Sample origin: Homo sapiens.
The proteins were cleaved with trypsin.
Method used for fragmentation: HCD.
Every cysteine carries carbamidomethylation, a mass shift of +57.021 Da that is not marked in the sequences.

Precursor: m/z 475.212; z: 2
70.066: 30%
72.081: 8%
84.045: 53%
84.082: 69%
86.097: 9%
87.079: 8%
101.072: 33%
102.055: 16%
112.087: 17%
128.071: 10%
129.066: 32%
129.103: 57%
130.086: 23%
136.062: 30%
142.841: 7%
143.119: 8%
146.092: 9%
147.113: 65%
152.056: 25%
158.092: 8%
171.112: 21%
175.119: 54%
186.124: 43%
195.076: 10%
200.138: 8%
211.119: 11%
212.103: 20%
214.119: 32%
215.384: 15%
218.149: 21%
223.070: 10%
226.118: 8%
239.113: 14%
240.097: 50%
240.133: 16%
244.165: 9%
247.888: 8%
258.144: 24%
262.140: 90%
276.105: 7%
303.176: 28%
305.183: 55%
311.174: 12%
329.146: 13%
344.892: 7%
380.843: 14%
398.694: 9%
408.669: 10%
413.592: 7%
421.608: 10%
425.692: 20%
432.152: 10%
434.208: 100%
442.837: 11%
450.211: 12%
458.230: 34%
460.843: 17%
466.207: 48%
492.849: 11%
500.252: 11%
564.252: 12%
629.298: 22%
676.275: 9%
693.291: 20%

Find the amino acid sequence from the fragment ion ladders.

At charge 2+, a precursor m/z of 475.212 gives a neutral mass of 948.409 Da.

y series, C-terminal end first, starting from the mass of water plus a proton (19.018):
y1 175.119: +156.101 = R
y2 303.176: +128.057 = Q
y3 450.211: +147.035 = M(+15.99)
y4 564.252: +114.041 = N
y5 693.291: +129.039 = E
Remainder from the last y ion to MH+: 256.13 = perhaps Q + Q

These steps get as far as {256.13}ENM[Oxidation]QR, leaving the gaps open.

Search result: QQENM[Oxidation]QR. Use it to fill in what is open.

Gap 256.13 -> QQ (256.117)
Peptide mass: 948.408 Da (calculated).

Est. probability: 0.99
Identified fragments: 84.045 E-H2O immonium, 101.072 a1, 102.055 E immonium, 112.087 R-NH3 immonium, 158.092 y1-NH3, 175.119 y1, 239.113 b2-H2O, 240.097 b2-NH3, 303.176 y2, 450.211 y3, 466.207 prec-H2O^2, 500.252 y4-CH4SO, 564.252 y4, 629.298 y5-CH4SO, 676.275 y5-NH3, 693.291 y5